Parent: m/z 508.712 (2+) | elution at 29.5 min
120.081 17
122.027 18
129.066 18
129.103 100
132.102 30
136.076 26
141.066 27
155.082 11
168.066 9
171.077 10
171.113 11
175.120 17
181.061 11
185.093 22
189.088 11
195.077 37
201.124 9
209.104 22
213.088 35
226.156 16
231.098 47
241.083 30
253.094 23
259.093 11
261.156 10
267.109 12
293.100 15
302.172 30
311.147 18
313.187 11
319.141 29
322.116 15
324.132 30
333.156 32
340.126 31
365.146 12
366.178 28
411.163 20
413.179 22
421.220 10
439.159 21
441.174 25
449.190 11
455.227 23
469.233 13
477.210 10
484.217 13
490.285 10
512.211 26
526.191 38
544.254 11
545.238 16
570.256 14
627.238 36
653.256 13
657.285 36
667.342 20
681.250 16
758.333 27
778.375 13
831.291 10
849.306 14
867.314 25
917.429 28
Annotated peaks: 132.102 -> y1 +L, 455.227 -> y4 +HAD, 570.256 -> y5 +D, 657.285 -> y6 +S, 758.333 -> y7 +T, 259.093 -> b2 +EE, 241.083 -> b2-H2O, 681.250 -> b6-H2O, 867.314 -> b8-H2O, 231.098 -> a2
Assignment: EETSDHADL (near certain, 99%)
Modified residues: none
Elemental formula: C40H61N11O20
Theoretical neutral mass: 1015.4094 Da
Explained intensity: 19%
Cleavages seen: 5 of 8
Taxon: Homo sapiens

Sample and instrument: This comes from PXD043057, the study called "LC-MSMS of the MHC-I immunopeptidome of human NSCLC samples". The origin of the sample is Homo sapiens. Sample details: material: lung tumor tissue; clinical group: non-small cell lung carcinoma; extract: MHC class I immunoprecipitation (W6/32), eluted peptides. Digestion enzyme: none used. MS/MS acquired on orbitrap.